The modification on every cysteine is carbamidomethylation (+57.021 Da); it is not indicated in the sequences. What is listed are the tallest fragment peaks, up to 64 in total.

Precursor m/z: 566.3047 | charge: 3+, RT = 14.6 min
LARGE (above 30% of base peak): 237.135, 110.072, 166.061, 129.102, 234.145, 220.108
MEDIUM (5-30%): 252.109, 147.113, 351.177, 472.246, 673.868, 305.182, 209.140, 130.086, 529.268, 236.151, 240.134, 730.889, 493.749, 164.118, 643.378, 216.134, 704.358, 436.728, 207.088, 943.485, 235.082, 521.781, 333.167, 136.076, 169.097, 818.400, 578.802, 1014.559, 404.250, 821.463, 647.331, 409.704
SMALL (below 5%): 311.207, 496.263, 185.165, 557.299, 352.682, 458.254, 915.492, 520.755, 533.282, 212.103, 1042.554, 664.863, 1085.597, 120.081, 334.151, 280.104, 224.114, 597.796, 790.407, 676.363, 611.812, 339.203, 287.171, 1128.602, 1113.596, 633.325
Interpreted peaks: 147.113 (y1+ +K), 234.145 (y2+ +S), 305.182 (y3+ +A), 404.250 (y4+ +V), 643.378 (y7+ +PAA), 673.868 (y14++), 730.889 (y15++ +N), 533.282 (y16+++ +H), 237.135 (b2+ +VH), 351.177 (b3+ +N), 611.812 (b12++), 647.331 (b13++ +A), 129.102 (y1-H2O+), 130.086 (y1-NH3+), 216.134 (y2-H2O+), 287.171 (y3-H2O+), 664.863 (y14-H2O++), 790.407 (y16-H2O++), 333.167 (b3-H2O+), 334.151 (b3-NH3+), 209.140 (a2+), 169.097 (PA internal), 212.103 (NP internal), 224.114 (HN-CO internal), 240.134 (APA internal), 252.109 (HN internal), 339.203 (PAAV internal), 496.263 (PAGNR internal), 633.325 (PAGNRH internal), 110.072 (imm H)
Call: VHNPAGNRHAPAAVASK
Probability: 99%
Mods: none; Formula: C72H117N27O21; Calculated monoisotopic mass: 1695.8917 Da; Precursor error: +0.3 ppm; Share of listed intensity explained: 62%; Bond coverage: 9 of 16; Protein: Testin (Tes, Q921W7); Protein positions: 205-221; Species: Mus musculus

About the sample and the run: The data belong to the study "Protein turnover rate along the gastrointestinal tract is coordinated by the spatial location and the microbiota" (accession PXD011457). The origin of the sample is Mus musculus. Recorded for this sample: fraction: SAX fraction pH 11. Cleaved with trypsin. Fragmentation used: HCD.